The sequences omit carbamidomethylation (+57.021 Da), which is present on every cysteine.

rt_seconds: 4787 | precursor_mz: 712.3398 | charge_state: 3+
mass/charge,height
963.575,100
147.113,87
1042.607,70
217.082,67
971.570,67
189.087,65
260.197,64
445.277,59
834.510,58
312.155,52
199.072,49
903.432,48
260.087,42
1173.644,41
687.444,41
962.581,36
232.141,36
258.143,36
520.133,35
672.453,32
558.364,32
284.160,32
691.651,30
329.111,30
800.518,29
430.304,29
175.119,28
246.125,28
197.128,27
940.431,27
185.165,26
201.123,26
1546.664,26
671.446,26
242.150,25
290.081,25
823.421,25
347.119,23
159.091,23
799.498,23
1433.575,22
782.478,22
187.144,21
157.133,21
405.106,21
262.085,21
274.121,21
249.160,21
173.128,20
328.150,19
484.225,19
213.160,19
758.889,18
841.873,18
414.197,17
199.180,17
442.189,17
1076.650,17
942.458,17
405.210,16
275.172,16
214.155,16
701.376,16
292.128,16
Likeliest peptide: DTICEDDLMAHFGSIGIIK
Chance of being right: 0.90
Lower-ranked matches: none
PTMs: only the fixed ones | Formula: C92H147N23O31S2 | Precursor error: -4.6 ppm | Intensity explained: 46% | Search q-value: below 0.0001 | Source protein: RNA-binding protein cabeza-like (DPMN_001584, A0A9D4RT09) | Protein positions: 268-286 | Taxon: Dreissena polymorpha | Observed mass: 2133.998 Da
Fragment annotation: y1+ 147.113 | y3++ 187.144 | a2+ 189.087 | b2-H2O+ 199.072 | b2+ 217.082 | int. GSI 258.143 | y2+ 260.197 | int. FGS-H2O 274.121 | int. FGS 292.128 | b3-H2O+ 312.155 | int. CED 405.106 | y4+ 430.304 | int. CEDD 520.133 | y7+ 687.444 | y13++ 701.376 | y14++ 758.889 | y15++ 823.421 | y8+ 834.510 | y16++ 903.432 | y9+ 971.570 | y10+ 1042.607 | y11+ 1173.644

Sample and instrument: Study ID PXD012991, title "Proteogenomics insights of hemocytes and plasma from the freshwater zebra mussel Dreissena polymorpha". The sample derives from Dreissena polymorpha. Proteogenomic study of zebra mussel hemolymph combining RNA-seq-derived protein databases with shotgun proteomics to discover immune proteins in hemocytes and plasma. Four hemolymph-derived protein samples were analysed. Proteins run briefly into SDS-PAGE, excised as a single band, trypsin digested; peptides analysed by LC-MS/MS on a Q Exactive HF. Enzyme: trypsin.